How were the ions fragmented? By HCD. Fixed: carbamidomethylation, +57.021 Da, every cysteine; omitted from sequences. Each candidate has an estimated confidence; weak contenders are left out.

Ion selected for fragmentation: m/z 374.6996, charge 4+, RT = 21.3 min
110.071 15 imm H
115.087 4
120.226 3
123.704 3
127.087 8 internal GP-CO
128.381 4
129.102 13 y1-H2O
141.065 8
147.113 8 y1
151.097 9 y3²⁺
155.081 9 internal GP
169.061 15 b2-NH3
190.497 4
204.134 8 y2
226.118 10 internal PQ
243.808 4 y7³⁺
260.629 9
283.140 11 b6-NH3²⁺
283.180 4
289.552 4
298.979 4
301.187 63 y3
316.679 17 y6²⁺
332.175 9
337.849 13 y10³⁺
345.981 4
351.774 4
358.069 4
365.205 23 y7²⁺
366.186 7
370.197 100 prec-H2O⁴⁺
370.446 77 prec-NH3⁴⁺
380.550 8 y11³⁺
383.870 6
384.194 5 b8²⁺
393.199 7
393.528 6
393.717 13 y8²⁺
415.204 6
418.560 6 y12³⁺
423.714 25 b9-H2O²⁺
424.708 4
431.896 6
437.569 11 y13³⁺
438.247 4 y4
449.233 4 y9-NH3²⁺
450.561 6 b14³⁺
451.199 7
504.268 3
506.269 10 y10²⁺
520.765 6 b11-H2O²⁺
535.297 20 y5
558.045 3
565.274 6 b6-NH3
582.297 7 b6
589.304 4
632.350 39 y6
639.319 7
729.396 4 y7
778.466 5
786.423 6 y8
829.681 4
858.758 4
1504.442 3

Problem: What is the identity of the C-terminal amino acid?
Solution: K (lysine).

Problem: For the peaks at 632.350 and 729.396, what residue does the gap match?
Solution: Spacing 97.046 -> proline (P), residue mass 97.053.

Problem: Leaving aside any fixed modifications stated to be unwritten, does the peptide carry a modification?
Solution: No, none.

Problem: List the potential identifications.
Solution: QGGNKPQGPPPHPGK
How sure: near certain, 99%

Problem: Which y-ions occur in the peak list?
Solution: y1, y2, y3, y4, y5, y6, y7, y8, y10, y11, y12 and y13.

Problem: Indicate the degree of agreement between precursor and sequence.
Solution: Using the theoretical m/z of 374.6996, one obtains an error of +0.1 ppm.

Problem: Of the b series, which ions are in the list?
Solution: b6, b8 and b14.

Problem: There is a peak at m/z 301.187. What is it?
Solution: m/z 301.187 represents y3, namely the last 3 residues (PGK), charge 1+.